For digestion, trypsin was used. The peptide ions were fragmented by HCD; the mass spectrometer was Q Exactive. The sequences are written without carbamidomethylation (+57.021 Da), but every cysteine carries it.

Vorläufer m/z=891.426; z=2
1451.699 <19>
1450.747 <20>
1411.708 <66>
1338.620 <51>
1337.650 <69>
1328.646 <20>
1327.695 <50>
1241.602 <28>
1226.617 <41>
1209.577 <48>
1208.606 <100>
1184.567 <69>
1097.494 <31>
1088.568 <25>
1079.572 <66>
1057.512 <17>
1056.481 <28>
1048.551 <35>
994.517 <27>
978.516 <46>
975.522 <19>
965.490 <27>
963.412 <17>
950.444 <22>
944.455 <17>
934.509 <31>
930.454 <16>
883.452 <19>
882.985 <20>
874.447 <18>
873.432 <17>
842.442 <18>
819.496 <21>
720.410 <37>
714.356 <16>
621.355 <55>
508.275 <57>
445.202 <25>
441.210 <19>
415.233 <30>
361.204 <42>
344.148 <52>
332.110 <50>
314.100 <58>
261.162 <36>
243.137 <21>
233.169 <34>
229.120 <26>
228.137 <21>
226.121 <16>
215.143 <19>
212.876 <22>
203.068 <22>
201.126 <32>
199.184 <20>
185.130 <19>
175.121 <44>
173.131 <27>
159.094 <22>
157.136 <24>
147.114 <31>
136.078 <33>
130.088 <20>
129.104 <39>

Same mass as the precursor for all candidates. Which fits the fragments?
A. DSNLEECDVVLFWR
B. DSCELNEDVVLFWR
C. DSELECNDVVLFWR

C (DSELECNDVVLFWR).

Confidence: confident, 99%
Fragment annotation:
159.094	Imm-W
175.121	y1
203.068	b2
314.100	b3-H2O
332.110	b3
361.204	y2
445.202	b4
508.275	y3
621.355	y4
720.410	y5
819.496	y6
934.509	y7
1048.551	y8
1208.606	y9
1337.650	y10
1450.747	y11